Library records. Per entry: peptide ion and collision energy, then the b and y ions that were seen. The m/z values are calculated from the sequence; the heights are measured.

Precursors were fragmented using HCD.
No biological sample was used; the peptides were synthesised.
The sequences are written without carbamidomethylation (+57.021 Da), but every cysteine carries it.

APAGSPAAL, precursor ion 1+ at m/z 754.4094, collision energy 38
132.102 40 y1
169.097 999 b2
203.139 119 y2
240.134 608 b3
274.176 76 y3
297.156 119 b4
371.229 467 y4
384.188 240 b5
458.261 26 y5
481.241 67 b6
552.278 81 b7
623.315 20 b8
683.372 33 y8

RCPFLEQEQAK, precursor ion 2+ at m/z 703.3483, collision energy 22
147.113 593 y1
218.150 747 y2
317.139 347 b2
346.208 303 y3
475.251 273 y4
530.748 393 b8 2+
594.777 645 b9 2+
603.310 781 y5
630.296 696 b10 2+
674.344 725 b5
732.352 277 y6
803.387 769 b6
931.445 543 b7
1060.488 794 b8
1089.557 548 y9
1188.547 999 b9
1249.588 410 y10
1259.584 932 b10

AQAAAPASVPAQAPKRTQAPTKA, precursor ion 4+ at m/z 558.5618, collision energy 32
200.103 288 b2
218.150 26 y2
271.140 170 b3
342.177 84 b4
413.214 71 b5
416.250 49 y4
487.287 14 y5
488.948 134 y14 3+
510.267 7 b6
521.970 6 y15 3+
549.325 34 y10 2+
550.981 7 y16 3+
581.304 13 b7
582.320 6 b18 3+
584.844 29 y11 2+
607.011 462 y18 3+
615.346 10 y6
630.690 37 y19 3+
648.873 40 y12 2+
668.336 23 b8
684.391 45 y13 2+
732.918 999 y14 2+
782.452 88 y15 2+
825.968 275 y16 2+
861.487 191 y17 2+
872.495 5 y8
910.013 126 y18 2+
945.531 12 y19 2+
1097.643 39 y10
1168.680 12 y11
1464.828 16 y14

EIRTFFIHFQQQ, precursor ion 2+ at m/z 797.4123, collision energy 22
147.076 16 y1
275.135 182 y2
399.235 24 b3
403.194 136 y3
522.785 38 b8 2+
550.262 234 y4
596.319 51 b9 2+
647.351 54 b5
660.348 250 b10 2+
676.349 56 y10 2+
687.321 461 y5
724.378 999 b11 2+
732.891 351 y11 2+
794.420 146 b6
800.405 98 y6
907.504 431 b7
947.473 39 y7
1044.562 276 b8
1191.631 166 b9
1195.589 24 y9
1319.690 131 b10